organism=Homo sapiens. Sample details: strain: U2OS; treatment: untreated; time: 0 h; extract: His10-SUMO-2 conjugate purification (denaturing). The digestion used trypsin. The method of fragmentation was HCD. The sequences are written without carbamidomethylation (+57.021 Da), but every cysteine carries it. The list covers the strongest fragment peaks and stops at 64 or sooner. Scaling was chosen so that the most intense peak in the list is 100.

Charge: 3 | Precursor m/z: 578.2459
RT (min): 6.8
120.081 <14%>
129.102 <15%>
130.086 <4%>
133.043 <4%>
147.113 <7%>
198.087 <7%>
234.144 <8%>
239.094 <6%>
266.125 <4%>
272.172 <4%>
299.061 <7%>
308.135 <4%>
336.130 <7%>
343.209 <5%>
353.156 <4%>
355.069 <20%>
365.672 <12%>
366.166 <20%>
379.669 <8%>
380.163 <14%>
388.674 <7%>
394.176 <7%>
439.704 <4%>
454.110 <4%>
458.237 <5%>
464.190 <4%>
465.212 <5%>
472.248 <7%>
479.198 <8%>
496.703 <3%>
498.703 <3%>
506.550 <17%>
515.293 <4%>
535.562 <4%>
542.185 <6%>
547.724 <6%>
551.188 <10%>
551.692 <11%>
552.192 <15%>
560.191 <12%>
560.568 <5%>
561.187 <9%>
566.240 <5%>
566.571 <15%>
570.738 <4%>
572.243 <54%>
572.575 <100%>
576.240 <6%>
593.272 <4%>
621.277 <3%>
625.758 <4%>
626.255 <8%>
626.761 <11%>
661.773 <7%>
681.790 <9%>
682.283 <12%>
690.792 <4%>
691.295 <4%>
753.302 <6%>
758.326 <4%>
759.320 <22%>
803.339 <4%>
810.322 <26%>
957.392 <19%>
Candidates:
1. QSHQTGHFGCQACSK | almost certain, 99%
Formula: C69H105N25O24S2
Monoisotopic mass: 1731.7206 Da
Matched intensity: 70%
Protein: Zinc finger protein 646 (ZNF646, O15015)
Taxon: Homo sapiens
Order not shown by the fragments: none
Ion assignments:
- 147.11: y1
- 234.14: y2
- 394.18: y3
- 465.21: y4
- 593.27: y5
- 753.30: y6
- 810.32: y7
- 957.39: y8
- 479.20: y8²⁺
- 547.72: y9²⁺
- 576.24: y10²⁺
- 626.76: y11²⁺
- 690.79: y12²⁺
- 759.32: y13²⁺
- 506.55: y13³⁺
- 535.56: y14³⁺
- 353.16: b3
- 388.67: b7²⁺
- 570.74: b10²⁺
- 129.10: y1-H2O
- 130.09: y1-NH3
- 681.79: y12-H2O²⁺
- 682.28: y12-NH3²⁺
- 198.09: b2-H2O
- 336.13: b3-NH3
- 464.19: b4-NH3
- 621.28: b6-H2O
- 758.33: b7-H2O
- 379.67: b7-H2O²⁺
- 380.16: b7-NH3²⁺
- 625.76: b11-H2O²⁺
- 626.26: b11-NH3²⁺
- 661.77: b12-NH3²⁺
- 572.24: prec-H2O³⁺
- 572.58: prec-NH3³⁺
- 266.13: internal-HQ
- 120.08: imm. F
- 133.04: imm. C(cam)
- 691.30: y12²⁺ isotope